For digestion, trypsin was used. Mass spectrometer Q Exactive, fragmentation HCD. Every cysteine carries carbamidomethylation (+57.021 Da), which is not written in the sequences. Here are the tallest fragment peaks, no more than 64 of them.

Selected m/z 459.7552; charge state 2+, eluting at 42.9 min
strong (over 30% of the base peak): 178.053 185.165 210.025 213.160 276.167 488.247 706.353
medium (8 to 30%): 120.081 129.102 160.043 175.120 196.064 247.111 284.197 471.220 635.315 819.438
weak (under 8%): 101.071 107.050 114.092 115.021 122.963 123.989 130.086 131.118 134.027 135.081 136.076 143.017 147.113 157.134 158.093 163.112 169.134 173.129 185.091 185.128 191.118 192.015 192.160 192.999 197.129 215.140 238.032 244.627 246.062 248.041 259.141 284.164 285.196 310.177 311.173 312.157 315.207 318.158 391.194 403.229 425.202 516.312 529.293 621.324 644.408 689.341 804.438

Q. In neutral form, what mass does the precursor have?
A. Applying (m/z − 1.00728) × 2 yields 917.496 Da.

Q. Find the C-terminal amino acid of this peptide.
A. Arginine, written R.

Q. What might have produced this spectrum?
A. VLAFPDTR
Estimated confidence: 99%

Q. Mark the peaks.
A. [(120.081, "F immonium"), (157.134, "internal-LA-CO"), (158.093, "y(1)-NH3"), (175.120, "y(1)"), (185.128, "internal-LA"), (185.165, "a(2)"), (213.160, "b(2)"), (244.627, "y(4)++"), (259.141, "y(2)-NH3"), (276.167, "y(2)"), (284.197, "b(3)"), (318.158, "y(5)++"), (391.194, "y(3)"), (471.220, "y(4)-NH3"), (488.247, "y(4)"), (635.315, "y(5)"), (706.353, "y(6)"), (819.438, "y(7)")]

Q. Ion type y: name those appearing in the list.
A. y1, y2, y3, y4, y5, y6 and y7.

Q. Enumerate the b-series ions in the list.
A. b2 and b3.